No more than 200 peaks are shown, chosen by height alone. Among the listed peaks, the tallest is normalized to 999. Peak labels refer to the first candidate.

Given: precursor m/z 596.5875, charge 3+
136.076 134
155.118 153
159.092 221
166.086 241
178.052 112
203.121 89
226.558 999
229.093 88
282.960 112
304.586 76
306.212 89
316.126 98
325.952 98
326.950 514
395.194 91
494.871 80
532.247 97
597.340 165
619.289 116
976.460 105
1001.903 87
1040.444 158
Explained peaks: y3 +TM[+15.9949]K = 395.194, y4 +H = 532.247, y5 +S = 619.289, y10 = 1040.444, internal NNS = 316.126, imm. Y = 136.076, imm. W = 159.092
Sequence: VM[+15.9949]NNSWGGSGYSHTM[+15.9949]K
Match confidence: probable
Modifications: oxidation on M2 and oxidation on M15
Error: +0.2 ppm
Explained intensity: 23%
Species: Fervidobacterium changbaicum
Order taken from the database: V1-W6, G7-Y11, T14-K16

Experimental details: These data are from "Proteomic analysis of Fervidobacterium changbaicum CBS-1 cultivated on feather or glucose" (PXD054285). The sample is from Fervidobacterium changbaicum. Conditions of this sample: strain: CBS-1; genome: CP026721. Protein digestion was performed with trypsin. What were the spectra measured on? Orbitrap Exploris 480.